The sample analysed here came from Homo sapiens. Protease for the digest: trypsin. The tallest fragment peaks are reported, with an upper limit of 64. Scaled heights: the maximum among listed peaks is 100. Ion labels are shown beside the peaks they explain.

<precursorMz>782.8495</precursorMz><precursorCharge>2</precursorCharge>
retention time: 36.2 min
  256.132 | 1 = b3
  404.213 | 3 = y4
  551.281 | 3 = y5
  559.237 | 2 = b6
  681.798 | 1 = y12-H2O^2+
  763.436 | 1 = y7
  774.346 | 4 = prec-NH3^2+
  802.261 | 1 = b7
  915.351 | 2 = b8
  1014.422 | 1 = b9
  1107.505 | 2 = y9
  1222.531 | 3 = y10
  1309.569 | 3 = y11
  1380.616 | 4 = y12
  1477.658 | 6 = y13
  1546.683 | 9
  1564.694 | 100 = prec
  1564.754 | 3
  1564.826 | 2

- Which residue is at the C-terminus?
  Lysine, K.

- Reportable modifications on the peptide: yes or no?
  Yes. To be listed: phosphorylation on Y7.

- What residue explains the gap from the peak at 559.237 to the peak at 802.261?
  Gap 243.024: tyrosine (Y) with phosphorylation, residue mass 243.030.

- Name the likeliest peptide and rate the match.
  SPASDTY[Phospho]IVFGEAK 99%

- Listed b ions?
  b3, b6, b7, b8 and b9.

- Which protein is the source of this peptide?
  Nascent polypeptide-associated complex subunit alpha (NACA, Q13765), residues 114 to 127.

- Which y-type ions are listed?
  y4, y5, y7, y9, y10, y11, y12 and y13.